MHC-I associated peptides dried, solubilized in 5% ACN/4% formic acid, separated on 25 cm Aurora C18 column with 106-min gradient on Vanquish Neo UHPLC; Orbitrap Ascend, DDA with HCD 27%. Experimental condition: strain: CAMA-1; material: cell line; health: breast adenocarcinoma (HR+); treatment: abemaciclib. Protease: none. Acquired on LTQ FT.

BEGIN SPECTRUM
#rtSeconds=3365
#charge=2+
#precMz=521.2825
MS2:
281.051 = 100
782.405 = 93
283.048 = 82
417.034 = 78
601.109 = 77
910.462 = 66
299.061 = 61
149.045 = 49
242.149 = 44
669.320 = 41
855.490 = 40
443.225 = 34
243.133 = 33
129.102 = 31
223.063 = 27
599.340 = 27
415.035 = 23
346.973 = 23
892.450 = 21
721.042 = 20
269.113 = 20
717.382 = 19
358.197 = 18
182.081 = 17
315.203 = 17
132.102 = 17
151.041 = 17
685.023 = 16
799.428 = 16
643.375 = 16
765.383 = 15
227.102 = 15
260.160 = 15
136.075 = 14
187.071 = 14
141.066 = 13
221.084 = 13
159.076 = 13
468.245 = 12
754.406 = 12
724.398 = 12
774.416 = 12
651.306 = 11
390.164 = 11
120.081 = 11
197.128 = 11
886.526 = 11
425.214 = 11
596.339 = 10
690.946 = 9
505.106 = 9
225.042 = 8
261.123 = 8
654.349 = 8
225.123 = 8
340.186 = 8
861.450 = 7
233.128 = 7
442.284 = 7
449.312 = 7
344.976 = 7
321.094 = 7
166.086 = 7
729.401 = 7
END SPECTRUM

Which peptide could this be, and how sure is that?
GEKQPELQI
How sure: 0.99

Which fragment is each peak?
132.102	y1
159.076	a2
187.071	b2
242.149	y2-18
243.133	y2-17
260.160	y2
340.186	int PEL
425.214	b4-18
443.225	b4
468.245	int QPEL
599.340	y5
651.306	b6-18
669.320	b6
754.406	a7
765.383	b7-17
782.405	b7
855.490	y7
892.450	b8-18
910.462	b8

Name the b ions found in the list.
b2, b4, b6, b7 and b8.

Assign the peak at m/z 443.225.
The ion observed at m/z 443.225 is b4. It represents the first 4 residues (GEKQ), charge 1+.

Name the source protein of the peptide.
Deoxynucleoside triphosphate triphosphohydrolase SAMHD1 (SAMHD1, Q9Y3Z3), residues 183 to 191.

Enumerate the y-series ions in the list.
y1, y2, y5 and y7.